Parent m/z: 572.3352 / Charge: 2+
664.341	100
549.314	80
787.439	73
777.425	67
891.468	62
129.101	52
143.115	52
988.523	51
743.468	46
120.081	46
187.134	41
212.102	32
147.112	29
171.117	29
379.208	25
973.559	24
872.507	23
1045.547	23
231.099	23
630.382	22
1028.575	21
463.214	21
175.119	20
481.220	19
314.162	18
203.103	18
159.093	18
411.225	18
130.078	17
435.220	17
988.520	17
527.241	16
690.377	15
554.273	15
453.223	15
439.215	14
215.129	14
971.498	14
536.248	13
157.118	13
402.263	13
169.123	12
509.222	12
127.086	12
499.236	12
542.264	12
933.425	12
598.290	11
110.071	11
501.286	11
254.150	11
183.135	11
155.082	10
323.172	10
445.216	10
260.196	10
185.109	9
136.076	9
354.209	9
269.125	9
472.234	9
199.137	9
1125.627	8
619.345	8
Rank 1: GLTELDIAALK
Estimated confidence: 0.90
Modified residues: none
Calculated monoisotopic mass: 1142.6547 Da
Intensity explained: 15%
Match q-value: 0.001
Neutral mass: 1142.656 Da
Order not shown by the fragments: G1-L2, D6-A9
Ion assignments: 129.101 is y1-H2O, 147.112 is y1, 254.150 is b3-H2O, 260.196 is y2, 630.382 is y6, 743.468 is y7, 872.507 is y8, 973.559 is y9

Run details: Proteins were digested with trypsin.